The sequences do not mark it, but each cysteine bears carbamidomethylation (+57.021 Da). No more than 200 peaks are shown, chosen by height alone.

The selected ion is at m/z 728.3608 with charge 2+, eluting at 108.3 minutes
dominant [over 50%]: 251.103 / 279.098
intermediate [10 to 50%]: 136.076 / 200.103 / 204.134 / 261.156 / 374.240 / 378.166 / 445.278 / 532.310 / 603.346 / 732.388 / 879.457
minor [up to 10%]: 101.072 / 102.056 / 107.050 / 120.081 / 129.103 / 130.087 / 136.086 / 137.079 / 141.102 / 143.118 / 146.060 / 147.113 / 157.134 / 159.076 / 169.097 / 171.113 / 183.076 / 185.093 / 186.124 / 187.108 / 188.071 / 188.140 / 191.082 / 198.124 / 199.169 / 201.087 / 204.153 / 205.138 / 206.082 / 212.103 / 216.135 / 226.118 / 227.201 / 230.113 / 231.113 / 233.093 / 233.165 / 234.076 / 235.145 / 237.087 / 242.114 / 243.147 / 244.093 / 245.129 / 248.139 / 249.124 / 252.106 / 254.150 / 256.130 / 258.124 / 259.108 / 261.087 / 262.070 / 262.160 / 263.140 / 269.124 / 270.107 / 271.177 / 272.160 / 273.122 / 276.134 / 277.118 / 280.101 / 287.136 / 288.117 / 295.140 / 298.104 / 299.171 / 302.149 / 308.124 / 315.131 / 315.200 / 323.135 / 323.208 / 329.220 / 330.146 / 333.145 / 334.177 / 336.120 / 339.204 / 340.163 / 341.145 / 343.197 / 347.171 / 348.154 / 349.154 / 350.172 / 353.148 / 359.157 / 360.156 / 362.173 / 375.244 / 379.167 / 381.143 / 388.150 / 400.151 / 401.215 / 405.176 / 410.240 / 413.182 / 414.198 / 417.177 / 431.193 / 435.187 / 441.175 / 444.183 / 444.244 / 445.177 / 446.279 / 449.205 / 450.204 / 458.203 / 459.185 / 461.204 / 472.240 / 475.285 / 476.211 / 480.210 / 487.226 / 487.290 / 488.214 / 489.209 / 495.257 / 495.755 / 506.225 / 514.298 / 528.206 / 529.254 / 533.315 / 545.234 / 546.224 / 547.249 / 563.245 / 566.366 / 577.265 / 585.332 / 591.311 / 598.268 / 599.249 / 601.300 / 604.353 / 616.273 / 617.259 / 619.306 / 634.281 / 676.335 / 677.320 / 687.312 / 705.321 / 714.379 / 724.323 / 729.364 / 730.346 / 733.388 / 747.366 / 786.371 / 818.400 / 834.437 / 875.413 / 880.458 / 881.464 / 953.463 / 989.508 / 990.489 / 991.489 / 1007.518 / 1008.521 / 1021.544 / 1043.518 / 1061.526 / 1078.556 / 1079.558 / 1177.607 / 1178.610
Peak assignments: no assignments
Best match: no peptide assigned
Observed mass: 1454.707 Da

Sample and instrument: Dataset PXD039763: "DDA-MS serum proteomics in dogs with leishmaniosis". The sample is from Canis lupus familiaris. Sample conditions: material: serum; extract: SCX elution 100 mM NH4HCO3. The digest was prepared with trypsin. Acquisition was done on Q Exactive.